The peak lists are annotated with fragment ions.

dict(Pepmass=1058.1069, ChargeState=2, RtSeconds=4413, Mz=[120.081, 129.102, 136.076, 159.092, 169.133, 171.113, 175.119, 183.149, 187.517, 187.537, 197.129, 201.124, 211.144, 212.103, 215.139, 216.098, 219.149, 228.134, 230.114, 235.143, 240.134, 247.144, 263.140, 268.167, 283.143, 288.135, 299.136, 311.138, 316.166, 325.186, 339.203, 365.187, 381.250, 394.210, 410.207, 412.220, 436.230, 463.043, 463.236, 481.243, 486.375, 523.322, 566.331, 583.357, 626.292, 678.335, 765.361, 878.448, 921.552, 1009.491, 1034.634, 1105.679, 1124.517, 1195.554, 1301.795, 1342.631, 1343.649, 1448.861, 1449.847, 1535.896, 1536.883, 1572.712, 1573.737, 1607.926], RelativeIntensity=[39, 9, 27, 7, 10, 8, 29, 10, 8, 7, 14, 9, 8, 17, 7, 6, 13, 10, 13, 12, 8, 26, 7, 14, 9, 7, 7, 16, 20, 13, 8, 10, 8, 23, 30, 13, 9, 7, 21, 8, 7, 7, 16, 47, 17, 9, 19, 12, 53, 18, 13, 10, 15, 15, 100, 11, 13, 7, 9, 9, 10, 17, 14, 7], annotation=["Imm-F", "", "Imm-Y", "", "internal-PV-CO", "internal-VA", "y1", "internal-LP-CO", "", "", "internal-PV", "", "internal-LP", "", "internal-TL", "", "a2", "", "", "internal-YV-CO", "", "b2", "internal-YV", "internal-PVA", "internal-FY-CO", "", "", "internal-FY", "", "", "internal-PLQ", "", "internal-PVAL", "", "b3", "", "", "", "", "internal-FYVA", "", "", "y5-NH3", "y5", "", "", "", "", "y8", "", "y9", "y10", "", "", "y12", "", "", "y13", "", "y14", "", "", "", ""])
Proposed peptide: VFYVASFPVALPLQPPTLR [98%]
Chemical formula: C104H159N23O24
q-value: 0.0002
Protein's organism: Homo sapiens
Observed mass: 2114.199 Da
Stretches of unproven order: V1-F2, V4-A5, P8-V9, P12-Q14, P15-L18

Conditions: The biological material was derived from Homo sapiens. Sample details: strain: HEK293T; material: cells; genotype: overexpression of SFB-tagged ASF1B; treatment: bait: SFB-ASF1B; extract: tandem affinity purification. Enzymatic digestion was performed using trypsin. The peptide ions were fragmented by HCD; the mass spectrometer was Q Exactive HF.